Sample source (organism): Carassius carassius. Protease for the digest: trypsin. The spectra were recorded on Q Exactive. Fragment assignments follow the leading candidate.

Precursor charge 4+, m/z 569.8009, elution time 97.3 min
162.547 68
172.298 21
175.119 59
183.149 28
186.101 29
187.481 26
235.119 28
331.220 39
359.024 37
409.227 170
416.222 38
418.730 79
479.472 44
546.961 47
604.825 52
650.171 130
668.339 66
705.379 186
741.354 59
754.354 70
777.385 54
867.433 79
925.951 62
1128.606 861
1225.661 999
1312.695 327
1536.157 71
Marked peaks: y1 +R 175.119 | y2 +R 331.220 | y7(2+) 416.222 | y10 +PSL 1128.606 | y11 +P 1225.661 | y11(3+) 409.227 | y12 +S 1312.695 | y13(2+) +P 705.379 | b7 754.354 | b8 +I 867.433 | y11-NH3(2+) 604.825 | int. PH 235.119
Peptide call: LGSPHFDIPSPPSLSLQGDRR
Estimated probability: 0.90
Modified residues: none
Calculated mass: 2275.1709 Da
Error: +1.6 ppm
Matched intensity: 78%
Protein match: Beta-1-syntrophin-like (LOC113116317, A0A6P6R584)
Residues: 200-220